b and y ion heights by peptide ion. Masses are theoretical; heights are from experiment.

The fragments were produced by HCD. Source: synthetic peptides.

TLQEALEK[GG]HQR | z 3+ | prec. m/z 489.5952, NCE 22
215.139	19	b_2+
303.178	2	y_2+
341.691	1	y_4++
343.198	2	b_3+
406.212	2	y_5++
440.236	2	y_3+
462.754	2	y_6++
472.240	1	b_4+
498.273	11	y_7++
562.794	21	y_8++
626.823	100	y_9++
682.374	1	y_4+
683.365	6	y_10++

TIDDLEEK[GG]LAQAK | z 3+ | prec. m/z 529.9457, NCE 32
147.113	26	y_1+
215.139	47	b_2+
218.150	39	y_2+
330.166	7	b_3+
346.208	26	y_3+
386.737	8	y_6++
417.246	76	y_4+
445.193	11	b_4+
451.259	6	y_7++
515.780	7	y_8++
530.330	100	y_5+
558.277	4	b_5+
572.322	22	y_9++
621.814	2	b_10++
629.836	4	y_10++
687.349	45	y_11++
743.891	3	y_12++
772.468	36	y_6+
901.510	58	y_7+
1030.553	47	y_8+
1143.637	6	y_9+

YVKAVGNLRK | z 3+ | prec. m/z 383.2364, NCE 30
147.113	10	y_1+
208.653	3	y_3++
263.139	11	b_2+
265.674	4	y_4++
294.185	13	y_5++
303.214	9	y_2+
343.719	12	y_6++
379.238	37	y_7++
391.234	2	b_3+
416.298	17	y_3+
443.285	100	y_8++
462.271	12	b_4+
492.819	26	y_9++
530.341	15	y_4+
561.340	2	b_5+
587.362	68	y_5+
618.361	3	b_6+
686.431	46	y_6+
732.404	1	b_7+
757.468	83	y_7+
885.563	2	y_8+

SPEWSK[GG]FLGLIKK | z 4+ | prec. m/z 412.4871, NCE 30
147.113	17	y_1+
185.092	22	b_2+
194.650	3	y_3++
251.192	3	y_4++
275.208	31	y_2+
279.702	10	y_5++
314.135	18	b_3+
336.244	18	y_6++
388.292	26	y_3+
409.779	24	y_7++
500.214	14	b_4+
501.376	14	y_4+
520.636	4	y_12+++
558.397	100	y_5+
574.364	5	y_9++
587.246	6	b_5+
671.481	33	y_6+
818.550	16	y_7+

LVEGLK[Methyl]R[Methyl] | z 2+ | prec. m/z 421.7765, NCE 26
189.135	12	y_1+
213.160	30	b_2+
251.179	14	y_4++
315.700	35	y_5++
331.245	3	y_2+
342.202	3	b_3+
365.235	50	y_6++
399.224	1	b_4+
444.329	3	y_3+
501.351	29	y_4+
630.393	100	y_5+
729.462	15	y_6+

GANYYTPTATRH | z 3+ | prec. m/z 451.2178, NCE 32
129.066	29	b_2+
156.077	13	y_1+
207.116	2	y_3++
242.635	2	y_4++
243.109	13	b_3+
293.159	4	y_5++
312.178	4	y_2+
341.685	82	y_6++
392.209	26	y_7++
406.172	3	b_4+
413.226	14	y_3+
484.263	32	y_4+
585.310	33	y_5+
682.363	100	y_6+
783.411	28	y_7+
946.474	14	y_8+

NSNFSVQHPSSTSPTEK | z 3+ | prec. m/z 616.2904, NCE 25
147.113	2	y_1+
202.082	45	b_2+
316.125	10	b_3+
463.194	9	b_4+
467.230	14	y_9++
474.256	4	y_4+
535.759	13	y_10++
561.288	2	y_5+
593.268	1	b_11++
599.789	18	y_11++
649.323	35	y_12++
692.839	100	y_13++
749.368	2	y_7+
766.373	84	y_14++
823.394	99	y_15++
836.400	2	y_8+
866.910	20	y_16++
914.411	1	b_8+
933.452	25	y_9+
1070.511	6	y_10+
1198.570	2	y_11+

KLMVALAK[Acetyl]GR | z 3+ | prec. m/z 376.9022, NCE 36
175.119	19	y_1+
201.627	3	y_3++
232.140	30	y_2+
237.145	3	y_4++
242.186	6	b_2+
373.227	11	b_3+
402.246	49	y_3+
444.260	11	y_8++
472.295	14	b_4+
473.283	100	y_4+
543.332	17	b_5+
586.367	25	y_5+
656.416	2	b_6+
657.404	5	y_6+

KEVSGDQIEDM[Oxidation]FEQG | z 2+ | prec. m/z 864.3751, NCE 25
204.098	91	y_2+
258.145	6	b_2+
333.140	26	y_3+
357.213	46	b_3+
444.245	16	b_4+
480.209	21	y_4+
501.267	6	b_5+
551.257	21	b_10++
616.294	32	b_6+
624.774	54	b_11++
627.244	8	y_5+
698.308	28	b_12++
742.271	16	y_6+
744.352	36	b_7+
762.830	60	b_13++
826.859	42	b_14++
857.436	100	b_8+
871.314	20	y_7+
984.398	10	y_8+
986.479	64	b_9+
1101.506	35	b_10+
1112.456	6	y_9+
1248.541	42	b_11+
1371.537	8	y_12+
1395.610	29	b_12+
1524.652	29	b_13+

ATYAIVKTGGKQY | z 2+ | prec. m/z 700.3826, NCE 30
173.092	14	b_2+
310.140	22	y_2+
336.155	50	b_3+
407.193	100	b_4+
520.277	30	b_5+
532.809	12	y_10++
552.278	12	y_5+
609.846	39	b_12++
614.340	50	y_11++
619.345	17	b_6+
653.325	33	y_6+
664.864	11	y_12++
781.420	55	y_7+
880.489	81	y_8+
993.573	53	y_9+
1064.610	38	y_10+
1090.625	34	b_11+
1227.673	22	y_11+

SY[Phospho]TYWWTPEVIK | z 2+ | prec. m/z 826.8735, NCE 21
147.113	9	y_1+
260.197	11	y_2+
331.069	30	b_2+
359.265	4	y_3+
432.117	31	b_3+
585.361	51	y_5+
595.180	40	b_4+
661.843	2	y_10++
686.408	90	y_6+
781.259	37	b_5+
872.488	100	y_7+
967.339	27	b_6+
1058.567	66	y_8+
1068.386	18	b_7+
1221.630	19	y_9+
1322.678	21	y_10+
1393.550	4	b_10+
1506.634	5	b_11+

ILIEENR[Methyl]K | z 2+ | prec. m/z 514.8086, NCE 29
147.113	1	y_1+
227.175	55	b_2+
317.230	1	y_2+
340.259	4	b_3+
345.182	5	y_5++
401.725	56	y_6++
431.272	10	y_3+
458.267	44	y_7++
469.302	1	b_4+
560.315	20	y_4+
689.358	61	y_5+
802.442	100	y_6+
915.526	13	y_7+

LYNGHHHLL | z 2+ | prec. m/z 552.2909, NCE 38
132.102	23	y_1+
245.186	43	y_2+
277.155	48	b_2+
382.245	100	y_3+
391.198	13	b_3+
414.217	19	y_7++
430.202	50	b_7++
448.219	8	b_4+
486.744	12	b_8++
495.749	22	y_8++
519.304	75	y_4+
585.278	35	b_5+
656.363	15	y_5+
713.384	33	y_6+
722.337	77	b_6+
827.427	68	y_7+
859.396	60	b_7+
990.490	22	y_8+

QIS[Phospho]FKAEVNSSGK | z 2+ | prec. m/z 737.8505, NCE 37
147.113	35	y_1+
204.134	43	y_2+
242.150	5	b_2+
291.166	40	y_3+
378.198	38	y_4+
460.246	6	y_9++
492.241	38	y_5+
591.310	29	y_6+
720.352	39	y_7+
791.389	100	y_8+
919.484	35	y_9+
1066.553	11	y_10+